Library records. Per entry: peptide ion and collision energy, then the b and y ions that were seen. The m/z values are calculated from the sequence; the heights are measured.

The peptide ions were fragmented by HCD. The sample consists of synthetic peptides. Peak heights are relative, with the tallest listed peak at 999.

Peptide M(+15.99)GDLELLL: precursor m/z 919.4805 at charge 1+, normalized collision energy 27
205.064	170 = b2+
245.186	30 = y2+
320.091	579 = b3+
433.175	410 = b4+
562.218	829 = b5+
675.302	999 = b6+
788.386	450 = b7+

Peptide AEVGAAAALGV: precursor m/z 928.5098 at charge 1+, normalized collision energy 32
175.108	50 = y2+
201.087	280 = b2+
288.192	110 = y3+
300.155	190 = b3+
357.177	230 = b4+
359.229	40 = y4+
428.214	420 = b5+
430.266	20 = y5+
499.251	729 = b6+
501.303	10 = y6+
570.288	999 = b7+
641.325	460 = b8+
754.409	40 = b9+
811.431	10 = b10+

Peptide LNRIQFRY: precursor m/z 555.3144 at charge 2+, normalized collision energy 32
182.081	999 = y1+
384.235	666 = b3+
464.777	999 = b7++
485.251	333 = y3+
613.309	666 = y4+
625.378	666 = b5+
726.393	999 = y5+
772.446	333 = b6+

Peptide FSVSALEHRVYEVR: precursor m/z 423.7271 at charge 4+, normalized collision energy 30
175.119	60 = y1+
235.108	40 = b2+
274.187	180 = y2+
400.888	20 = y9+++
411.235	20 = y6++
424.567	30 = y10+++
453.577	40 = y11+++
479.764	180 = y7++
544.286	130 = y8++
566.293	20 = y4+
600.828	180 = y9++
636.346	200 = y10++
665.362	30 = y5+
679.862	999 = y11++
729.397	20 = y12++

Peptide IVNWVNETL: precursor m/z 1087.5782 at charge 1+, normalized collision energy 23
327.203	250 = b3+
476.235	80 = y4+
513.282	859 = b4+
575.304	130 = y5+
612.350	999 = b5+
726.393	260 = b6+
761.383	230 = y6+
855.436	919 = b7+
875.426	270 = y7+
956.484	599 = b8+
974.494	20 = y8+

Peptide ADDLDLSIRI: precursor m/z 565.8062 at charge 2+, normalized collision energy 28
132.102	30 = y1+
187.071	270 = b2+
288.203	140 = y2+
302.098	799 = b3+
401.287	130 = y3+
415.182	110 = b4+
488.319	549 = y4+
500.259	30 = b9++
530.209	160 = b5+
601.403	480 = y5+
643.293	40 = b6+
716.430	999 = y6+
730.325	10 = b7+
829.514	220 = y7+
944.541	290 = y8+
999.511	20 = b9+
1059.568	50 = y9+

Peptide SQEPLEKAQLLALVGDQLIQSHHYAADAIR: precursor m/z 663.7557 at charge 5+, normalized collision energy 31
175.119	100 = y1+
216.098	919 = b2+
288.203	20 = y2+
345.140	280 = b3+
359.240	240 = y3+
458.735	60 = y8++
461.237	20 = y12+++
474.267	80 = y4+
506.259	40 = b9++
527.265	120 = y9++
545.304	80 = y5+
555.277	20 = b5+
562.801	60 = b10++
570.781	110 = y10++
579.960	30 = y15+++
598.968	60 = y16+++
616.341	170 = y6+
619.343	50 = b11++
631.990	90 = y17+++
634.810	210 = y11++
654.862	120 = b12++
669.685	40 = y18+++
684.320	40 = b6+
691.352	539 = y12++
693.364	30 = y19+++
711.404	30 = b13++
747.894	290 = y13++
779.405	250 = y7+
811.924	150 = y14++
812.415	140 = b7+
869.437	170 = y15++
883.452	20 = b8+
897.948	999 = y16++
900.477	10 = b24+++
916.464	220 = y8+
947.482	390 = y17++
1004.024	130 = y18++
1011.511	30 = b9+
1039.542	110 = y19++
1053.522	90 = y9+
1096.085	10 = y20++
1124.595	30 = b10+
1140.554	130 = y10+
1152.627	10 = y21++
1268.613	110 = y11+
1308.716	20 = b12+
1381.697	50 = y12+
1421.800	10 = b13+

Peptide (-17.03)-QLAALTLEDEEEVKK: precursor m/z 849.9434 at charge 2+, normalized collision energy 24
147.113	80 = y1+
275.208	150 = y2+
296.160	310 = b3+
367.198	999 = b4+
374.276	80 = y3+
480.282	340 = b5+
503.319	60 = y4+
559.782	30 = y9++
581.329	350 = b6+
610.306	180 = y10++
632.361	50 = y5+
666.848	280 = y11++
694.413	40 = b7+
702.367	180 = y12++
737.885	120 = y13++
761.404	130 = y6+
823.456	60 = b8+
876.431	210 = y7+
938.483	10 = b9+
1005.474	370 = y8+
1067.526	10 = b10+
1118.558	380 = y9+
1196.568	10 = b11+
1219.605	619 = y10+
1325.611	10 = b12+
1332.689	130 = y11+
1403.726	20 = y12+

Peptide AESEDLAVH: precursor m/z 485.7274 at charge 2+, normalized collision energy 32
156.077	999 = y1+
201.087	639 = b2+
255.145	440 = y2+
288.119	100 = b3+
326.182	270 = y3+
439.266	190 = y4+
554.293	290 = y5+
683.336	90 = y6+
770.368	549 = y7+
899.411	30 = y8+

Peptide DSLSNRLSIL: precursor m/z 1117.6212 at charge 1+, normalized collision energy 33
203.066	10 = b2+
316.150	30 = b3+
403.182	40 = b4+
517.225	20 = b5+
601.403	40 = y5+
673.326	190 = b6+
715.446	30 = y6+
786.410	50 = b7+
802.478	30 = y7+
873.442	50 = b8+
915.562	20 = y8+
986.527	120 = b9+
1002.594	999 = y9+

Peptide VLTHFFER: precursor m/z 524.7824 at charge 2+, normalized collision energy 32
175.119	250 = y1+
213.160	390 = b2+
304.162	50 = y2+
314.207	50 = b3+
368.182	999 = y5++
418.706	959 = y6++
451.230	280 = y3+
475.248	420 = y7++
598.298	989 = y4+
735.357	529 = y5+
836.405	999 = y6+
874.446	10 = b7+
949.489	110 = y7+

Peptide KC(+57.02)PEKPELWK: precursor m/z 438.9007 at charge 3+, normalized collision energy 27
147.113	166 = y1+
289.133	197 = b2+
333.192	121 = y2+
336.689	651 = y5++
386.186	15 = b3+
400.737	45 = y6++
446.276	121 = y3+
491.755	30 = b8++
513.785	999 = y8++
515.228	166 = b4+
575.319	91 = y4+
584.795	136 = b9++
593.800	515 = y9++
643.323	91 = b5+
672.372	484 = y5+
800.466	76 = y6+
929.509	30 = y7+

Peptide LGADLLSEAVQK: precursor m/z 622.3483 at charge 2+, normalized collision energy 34
147.113	100 = y1+
171.113	649 = b2+
242.150	190 = b3+
275.171	300 = y2+
357.177	579 = b4+
374.240	200 = y3+
445.277	260 = y4+
470.261	230 = b5+
574.320	160 = y5+
583.345	30 = b6+
661.352	999 = y6+
774.436	839 = y7+
799.420	30 = b8+
870.457	30 = b9+
887.520	300 = y8+
1002.547	280 = y9+
1073.584	140 = y10+
1130.605	370 = y11+